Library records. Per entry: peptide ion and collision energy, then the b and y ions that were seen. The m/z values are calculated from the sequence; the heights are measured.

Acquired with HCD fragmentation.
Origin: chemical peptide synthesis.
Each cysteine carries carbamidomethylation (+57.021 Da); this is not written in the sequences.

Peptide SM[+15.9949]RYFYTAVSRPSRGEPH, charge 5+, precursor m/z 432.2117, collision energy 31
156.077 100 y1
196.092 2 b3 2+
235.075 2 b2
253.130 31 y2
277.623 2 b4 2+
341.509 1 y9 3+
374.532 5 y10 3+
390.193 4 y7 2+
391.176 10 b3
398.211 22 y11 3+
431.893 44 y12 3+
468.244 2 y8 2+
486.248 11 y13 3+
511.760 10 y9 2+
535.271 2 y14 3+
554.239 10 b4
561.294 21 y10 2+
596.813 33 y11 2+
647.337 29 y12 2+
701.308 9 b5
728.868 4 y13 2+
779.379 3 y7

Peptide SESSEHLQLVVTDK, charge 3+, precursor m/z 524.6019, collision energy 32
147.113 38 y1
217.082 46 b2
262.140 15 y2
363.187 26 y3
462.256 23 y4
506.241 9 b9 2+
526.809 20 y9 2+
561.324 14 y5
591.330 11 y10 2+
605.309 7 b11 2+
634.846 15 y11 2+
674.408 12 y6
678.362 100 y12 2+
713.346 4 b13 2+
742.883 9 y13 2+
802.467 12 y7
915.551 9 y8

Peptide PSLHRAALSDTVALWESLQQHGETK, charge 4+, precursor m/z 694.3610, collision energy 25
147.113 12 y1
185.092 13 b2
248.160 25 y2
298.176 5 b3
367.209 23 b7 2+
423.751 28 b8 2+
434.225 15 y4
467.267 13 b9 2+
514.262 21 y9 2+
524.780 30 b10 2+
571.283 13 y5
575.304 30 b11 2+
578.783 10 y10 2+
612.320 7 b17 3+
624.838 35 b12 2+
660.357 100 b13 2+
671.823 44 y11 2+
681.344 14 y18 3+
699.342 13 y6
716.899 66 b14 2+
728.365 26 y12 2+
763.884 54 y13 2+
780.736 8 y21 3+
781.073 8 b21 3+
809.939 22 b15 2+
813.418 17 y14 2+
826.423 21 y22 3+
827.401 34 y7
863.942 14 y15 2+
864.117 29 y23 3+
874.460 20 b16 2+
893.128 39 y24 3+
917.976 9 b17 2+
933.526 7 b9
964.971 17 y17 2+
1021.513 8 y18 2+
1027.517 19 y9
1048.553 8 b10
1156.559 9 y10

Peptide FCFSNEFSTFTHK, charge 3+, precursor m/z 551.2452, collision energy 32
147.113 9 y1
284.172 35 y2
308.106 57 b2
317.171 6 y5 2+
360.687 7 y6 2+
385.219 26 y3
434.222 4 y7 2+
455.175 13 b3
532.288 28 y4
542.207 7 b4
555.764 6 y9 2+
599.280 10 y10 2+
633.336 36 y5
656.250 8 b5
672.815 8 y11 2+
720.367 100 y6
752.830 6 y12 2+
785.292 28 b6
867.436 45 y7
996.479 12 y8
1110.521 10 y9
1197.553 16 y10

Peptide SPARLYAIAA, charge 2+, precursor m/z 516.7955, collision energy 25
161.092 55 y2
185.092 1 b2
274.176 5 y3
344.692 2 b6 2+
345.213 2 y4
380.211 28 b7 2+
412.230 2 b4
436.753 33 b8 2+
472.272 25 b9 2+
473.279 1 y9 2+
508.277 6 y5
525.314 2 b5
688.378 10 b6
759.415 70 b7
848.499 2 y8
872.499 100 b8
943.536 8 b9